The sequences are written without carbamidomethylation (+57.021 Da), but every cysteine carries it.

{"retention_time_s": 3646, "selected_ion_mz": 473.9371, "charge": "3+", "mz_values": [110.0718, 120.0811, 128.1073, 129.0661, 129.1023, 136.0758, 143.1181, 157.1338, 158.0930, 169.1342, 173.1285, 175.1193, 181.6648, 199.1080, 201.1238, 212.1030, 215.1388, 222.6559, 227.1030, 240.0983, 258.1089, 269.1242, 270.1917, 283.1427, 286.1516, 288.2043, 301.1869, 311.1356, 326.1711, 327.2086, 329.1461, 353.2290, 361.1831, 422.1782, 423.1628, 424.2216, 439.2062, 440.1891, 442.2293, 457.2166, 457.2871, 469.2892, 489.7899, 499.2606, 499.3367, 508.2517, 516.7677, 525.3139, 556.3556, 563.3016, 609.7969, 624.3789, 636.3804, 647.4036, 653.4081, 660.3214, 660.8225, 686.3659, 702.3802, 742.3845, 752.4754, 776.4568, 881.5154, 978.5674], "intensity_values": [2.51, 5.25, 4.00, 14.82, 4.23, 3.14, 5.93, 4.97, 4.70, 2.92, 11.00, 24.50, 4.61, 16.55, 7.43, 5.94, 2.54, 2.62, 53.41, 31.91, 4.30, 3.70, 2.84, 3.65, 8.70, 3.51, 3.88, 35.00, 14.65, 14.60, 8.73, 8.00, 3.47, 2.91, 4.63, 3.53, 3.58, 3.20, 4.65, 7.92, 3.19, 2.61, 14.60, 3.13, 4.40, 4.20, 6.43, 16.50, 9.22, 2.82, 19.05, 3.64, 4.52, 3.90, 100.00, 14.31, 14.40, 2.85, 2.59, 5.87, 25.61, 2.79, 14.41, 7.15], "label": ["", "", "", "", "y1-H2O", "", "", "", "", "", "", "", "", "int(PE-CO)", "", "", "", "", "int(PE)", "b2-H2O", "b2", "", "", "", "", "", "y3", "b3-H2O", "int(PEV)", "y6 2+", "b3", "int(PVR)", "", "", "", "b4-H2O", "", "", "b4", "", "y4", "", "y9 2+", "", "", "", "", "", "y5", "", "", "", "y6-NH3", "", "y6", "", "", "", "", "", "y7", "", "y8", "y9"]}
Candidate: EQALPEVPVRPGK (prob. 99%)
Mods: none; Calculated mass: 1418.7882 Da; Intensity explained: 59%; Bonds covered: 9 of 12; Source protein: Glucosyl-3-phosphoglycerate synthase (gpgS, P9WMW9); Location: 102-114; Organism: Mycobacterium tuberculosis; Precursor neutral mass: 1418.789 Da; Residues the ladder does not order: E1-Q2, P11-K13

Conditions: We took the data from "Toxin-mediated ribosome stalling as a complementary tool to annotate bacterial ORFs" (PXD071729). Material from Mycobacterium tuberculosis H37Rv was analysed. The proteins had been digested by trypsin. The measurements were made on Orbitrap Eclipse.